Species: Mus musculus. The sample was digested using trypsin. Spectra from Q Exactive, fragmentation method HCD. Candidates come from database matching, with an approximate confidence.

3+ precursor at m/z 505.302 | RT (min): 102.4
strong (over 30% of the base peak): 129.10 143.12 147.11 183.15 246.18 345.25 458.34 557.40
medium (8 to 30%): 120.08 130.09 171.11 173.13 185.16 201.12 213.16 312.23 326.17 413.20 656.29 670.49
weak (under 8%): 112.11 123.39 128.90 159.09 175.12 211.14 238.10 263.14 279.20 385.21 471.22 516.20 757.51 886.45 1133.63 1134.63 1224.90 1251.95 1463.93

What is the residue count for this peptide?
It contains 15 residues.

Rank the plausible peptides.
GIPLDSSSSLVIVVK - almost certain, 99%

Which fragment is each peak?
147.11	y1+
246.18	y2+
345.25	y3+
173.13	y3++
458.34	y4+
557.40	y5+
279.20	y5++
670.49	y6+
757.51	y7+
1133.63	y11+
171.11	b2+
129.10	y1-H2O+
130.09	y1-NH3+
143.12	a2+
183.15	int. IP-CO
185.16	int. LV-CO
201.12	int. SL
211.14	int. IP
213.16	int. LV
312.23	int. VIV
326.17	int. PLD
413.20	int. PLDS
1134.63	y11+ isotope

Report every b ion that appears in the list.
b2.

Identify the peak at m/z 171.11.
The signal at m/z 171.11 corresponds to b2+, namely the first 2 residues (GI), charge 1+.

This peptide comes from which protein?
Myoferlin (Myof, Q69ZN7), residues 56 to 70.